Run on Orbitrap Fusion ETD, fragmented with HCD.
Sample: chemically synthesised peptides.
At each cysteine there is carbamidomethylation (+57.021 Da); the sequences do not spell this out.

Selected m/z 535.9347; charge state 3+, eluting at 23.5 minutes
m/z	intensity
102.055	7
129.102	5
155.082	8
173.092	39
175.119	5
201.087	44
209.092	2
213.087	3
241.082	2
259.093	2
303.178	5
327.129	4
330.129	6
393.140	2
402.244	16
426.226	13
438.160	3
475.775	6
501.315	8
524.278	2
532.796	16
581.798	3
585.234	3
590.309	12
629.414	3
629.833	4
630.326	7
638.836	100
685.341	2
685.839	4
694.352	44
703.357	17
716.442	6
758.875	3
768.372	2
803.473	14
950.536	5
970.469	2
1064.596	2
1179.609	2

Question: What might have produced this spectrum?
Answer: AEEPDNFSSKVVQR [99%]

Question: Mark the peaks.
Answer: 175.119 = y1+; 303.178 = y2+; 402.244 = y3+; 501.315 = y4+; 629.414 = y5+; 716.442 = y6+; 803.473 = y7+; 950.536 = y8+; 475.775 = y8++; 532.796 = y9++; 1179.609 = y10+; 590.309 = y10++; 638.836 = y11++; 426.226 = y11+++; 703.357 = y12++; 201.087 = b2+; 330.129 = b3+; 524.278 = y9-NH3++; 581.798 = y10-NH3++; 629.833 = y11-H2O++; 630.326 = y11-NH3++; 694.352 = y12-H2O++; 758.875 = y13-H2O++; 173.092 = a2+; 213.087 = int. PD; 241.082 = int. EE-H2O; 259.093 = int. EE; 327.129 = int. PDN; 102.055 = immonium E